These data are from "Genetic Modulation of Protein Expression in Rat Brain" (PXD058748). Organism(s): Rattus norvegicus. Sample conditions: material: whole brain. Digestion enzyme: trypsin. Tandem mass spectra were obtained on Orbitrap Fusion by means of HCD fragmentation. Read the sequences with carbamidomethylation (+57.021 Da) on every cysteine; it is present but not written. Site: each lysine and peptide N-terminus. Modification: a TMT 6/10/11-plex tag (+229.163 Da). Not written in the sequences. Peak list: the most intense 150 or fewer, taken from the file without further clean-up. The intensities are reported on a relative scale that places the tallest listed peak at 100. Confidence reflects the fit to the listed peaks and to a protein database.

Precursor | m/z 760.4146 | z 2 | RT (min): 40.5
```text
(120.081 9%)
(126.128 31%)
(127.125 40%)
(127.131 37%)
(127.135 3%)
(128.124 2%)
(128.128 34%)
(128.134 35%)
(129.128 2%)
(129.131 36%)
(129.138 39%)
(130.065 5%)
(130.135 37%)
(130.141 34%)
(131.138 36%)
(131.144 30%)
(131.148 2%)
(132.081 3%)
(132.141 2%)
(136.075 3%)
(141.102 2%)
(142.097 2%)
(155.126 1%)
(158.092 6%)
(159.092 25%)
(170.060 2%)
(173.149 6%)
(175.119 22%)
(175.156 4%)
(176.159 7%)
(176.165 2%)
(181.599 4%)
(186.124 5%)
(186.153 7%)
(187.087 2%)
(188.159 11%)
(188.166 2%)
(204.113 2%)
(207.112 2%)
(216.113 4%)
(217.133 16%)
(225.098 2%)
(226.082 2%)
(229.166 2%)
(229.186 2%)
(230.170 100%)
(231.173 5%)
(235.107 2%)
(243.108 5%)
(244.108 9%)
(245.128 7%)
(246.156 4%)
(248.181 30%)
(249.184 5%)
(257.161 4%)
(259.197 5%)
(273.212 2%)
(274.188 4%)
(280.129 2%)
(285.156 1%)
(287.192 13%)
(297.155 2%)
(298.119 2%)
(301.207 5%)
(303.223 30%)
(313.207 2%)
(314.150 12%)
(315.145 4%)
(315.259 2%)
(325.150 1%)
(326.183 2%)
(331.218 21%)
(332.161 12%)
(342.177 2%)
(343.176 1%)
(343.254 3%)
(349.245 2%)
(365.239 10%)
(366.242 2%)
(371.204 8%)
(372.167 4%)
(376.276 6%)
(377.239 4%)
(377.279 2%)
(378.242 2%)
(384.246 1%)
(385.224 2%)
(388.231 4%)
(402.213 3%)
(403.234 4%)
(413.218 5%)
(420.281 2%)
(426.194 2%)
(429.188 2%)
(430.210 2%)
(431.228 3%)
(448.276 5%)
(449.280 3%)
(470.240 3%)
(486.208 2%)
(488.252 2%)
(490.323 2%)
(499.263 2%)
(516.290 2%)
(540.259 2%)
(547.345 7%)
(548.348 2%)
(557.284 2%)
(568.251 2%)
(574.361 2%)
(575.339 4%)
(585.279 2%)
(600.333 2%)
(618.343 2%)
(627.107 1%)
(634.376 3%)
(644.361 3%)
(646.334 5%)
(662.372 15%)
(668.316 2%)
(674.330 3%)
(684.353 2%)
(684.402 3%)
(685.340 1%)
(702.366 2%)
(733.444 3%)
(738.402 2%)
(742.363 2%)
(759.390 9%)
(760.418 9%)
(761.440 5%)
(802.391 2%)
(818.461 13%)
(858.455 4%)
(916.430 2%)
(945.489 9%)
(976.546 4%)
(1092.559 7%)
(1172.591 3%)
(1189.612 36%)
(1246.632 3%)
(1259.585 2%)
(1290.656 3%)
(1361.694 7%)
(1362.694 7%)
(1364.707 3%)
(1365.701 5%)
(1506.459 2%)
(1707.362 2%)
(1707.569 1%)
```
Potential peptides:
* TPFSVGWQNVR | 0.99
Modifications: only the fixed ones
Elemental formula: C67[13C]4H107N18[15N]O18
Error: +0.0 ppm
Organism: Rattus norvegicus
Annotated peaks:
m/z 120.08: Imm-F
m/z 126.13: tag reporter
m/z 127.13: tag reporter
m/z 127.13: tag reporter
m/z 127.14: tag reporter
m/z 128.12: tag reporter
m/z 128.13: tag reporter
m/z 128.13: tag reporter
m/z 129.13: tag reporter
m/z 129.13: tag reporter
m/z 129.14: tag reporter
m/z 130.14: tag reporter
m/z 130.14: tag reporter
m/z 131.14: tag reporter
m/z 131.14: tag reporter
m/z 131.15: tag reporter
m/z 158.09: y1-NH3
m/z 159.09: Imm-W
m/z 175.12: y1
m/z 230.17: cleaved tag
m/z 231.17: cleaved tag isotope
m/z 257.16: y2-NH3
m/z 274.19: y2
m/z 303.22: a1
m/z 314.15: internal-PFS-H2O
m/z 331.22: b1
m/z 332.16: internal-PFS
m/z 342.18: internal-QNV
m/z 343.18: internal-VGW
m/z 371.20: y3-NH3
m/z 372.17: internal-GWQ
m/z 388.23: y3
m/z 429.19: internal-WQN
m/z 430.21: internal-SVGW
m/z 431.23: internal-PFSV
m/z 486.21: internal-GWQN
m/z 488.25: internal-PFSVG
m/z 499.26: y4-NH3
m/z 516.29: y4
m/z 547.35: a3
m/z 548.35: a3 isotope
m/z 575.34: b3
m/z 634.38: a4
m/z 644.36: b4-H2O
m/z 662.37: b4
m/z 674.33: internal-PFSVGW
m/z 685.34: y5-NH3
m/z 702.37: y5
m/z 742.36: y6-NH3
m/z 760.42: precursor++
m/z 818.46: b6
m/z 858.46: y7
m/z 945.49: y8
m/z 1092.56: y9
m/z 1172.59: y10-NH3
m/z 1189.61: y10
m/z 1246.63: b9